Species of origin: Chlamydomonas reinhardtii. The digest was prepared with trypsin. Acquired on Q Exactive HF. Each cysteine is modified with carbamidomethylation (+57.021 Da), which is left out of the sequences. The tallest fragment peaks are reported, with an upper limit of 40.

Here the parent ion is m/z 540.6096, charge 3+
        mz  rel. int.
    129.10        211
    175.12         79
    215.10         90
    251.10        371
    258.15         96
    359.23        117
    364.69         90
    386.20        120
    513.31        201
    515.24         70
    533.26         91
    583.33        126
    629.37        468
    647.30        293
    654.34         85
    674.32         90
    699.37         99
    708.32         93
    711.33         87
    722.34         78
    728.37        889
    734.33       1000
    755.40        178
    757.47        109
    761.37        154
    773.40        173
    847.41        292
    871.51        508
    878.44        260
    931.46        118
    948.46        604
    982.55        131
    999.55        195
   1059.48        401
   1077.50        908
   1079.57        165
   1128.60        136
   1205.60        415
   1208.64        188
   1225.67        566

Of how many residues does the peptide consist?
Length: 14 residues.

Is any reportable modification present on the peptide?
No, there is none to report.

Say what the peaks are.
{"533.26": "y4", "647.30": "y5", "734.33": "y6", "847.41": "y7", "948.46": "y8", "1077.50": "y9", "1205.60": "y10", "215.10": "b2", "773.40": "b7", "129.10": "y1-H2O", "258.15": "y2-NH3", "386.20": "y3-H2O", "515.24": "y4-H2O", "1059.48": "y9-H2O", "654.34": "b6-H2O", "755.40": "b7-H2O"}

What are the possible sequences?
VDSIKETLSNEEQK, firm
Apparently also in the isolation window: DYDPEQNKGNVLAR, 3+, precursor 540.27. Ions: y1 175.12, y6 629.37, y7 757.47, y8 871.51, y11 1225.67